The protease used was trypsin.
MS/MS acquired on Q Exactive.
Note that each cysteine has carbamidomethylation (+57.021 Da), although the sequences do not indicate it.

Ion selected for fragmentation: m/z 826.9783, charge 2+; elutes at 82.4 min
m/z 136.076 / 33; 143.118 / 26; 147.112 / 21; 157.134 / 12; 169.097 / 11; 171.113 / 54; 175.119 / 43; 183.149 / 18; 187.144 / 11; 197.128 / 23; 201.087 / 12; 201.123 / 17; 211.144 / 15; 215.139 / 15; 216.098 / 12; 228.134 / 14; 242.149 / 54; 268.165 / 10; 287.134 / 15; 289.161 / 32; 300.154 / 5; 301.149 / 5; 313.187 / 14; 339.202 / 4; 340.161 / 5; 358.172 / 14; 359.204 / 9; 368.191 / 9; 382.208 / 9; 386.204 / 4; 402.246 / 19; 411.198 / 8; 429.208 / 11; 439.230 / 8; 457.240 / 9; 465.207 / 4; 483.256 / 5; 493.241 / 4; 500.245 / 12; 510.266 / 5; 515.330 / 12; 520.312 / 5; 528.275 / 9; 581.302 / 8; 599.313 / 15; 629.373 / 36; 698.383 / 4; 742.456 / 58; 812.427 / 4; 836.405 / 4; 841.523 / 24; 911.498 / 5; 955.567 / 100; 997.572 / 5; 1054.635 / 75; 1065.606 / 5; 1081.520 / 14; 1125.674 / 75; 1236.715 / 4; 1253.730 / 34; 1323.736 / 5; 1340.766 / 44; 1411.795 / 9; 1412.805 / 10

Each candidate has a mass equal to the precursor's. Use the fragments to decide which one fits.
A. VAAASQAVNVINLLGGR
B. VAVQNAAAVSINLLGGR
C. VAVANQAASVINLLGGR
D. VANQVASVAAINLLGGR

Option A: VAAASQAVNVINLLGGR.

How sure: confident
Ions assigned: 143.118 a2; 171.113 b2; 175.119 y1; 216.098 internal-SQ; 228.134 internal-IN; 242.149 b3; 287.134 internal-ASQ; 289.161 y3; 301.149 internal-AAAS; 313.187 b4; 358.172 internal-AASQ; 382.208 b5-H2O; 386.204 internal-SQAV; 402.246 y4; 510.266 b6-H2O; 515.330 y5; 528.275 b6; 581.302 b7-H2O; 599.313 b7; 629.373 y6; 698.383 b8; 742.456 y7; 812.427 b9; 841.523 y8; 911.498 b10; 955.567 y9; 1054.635 y10; 1125.674 y11; 1236.715 y12-NH3; 1253.730 y12; 1323.736 y13-NH3; 1340.766 y13; 1411.795 y14; 1412.805 y14+i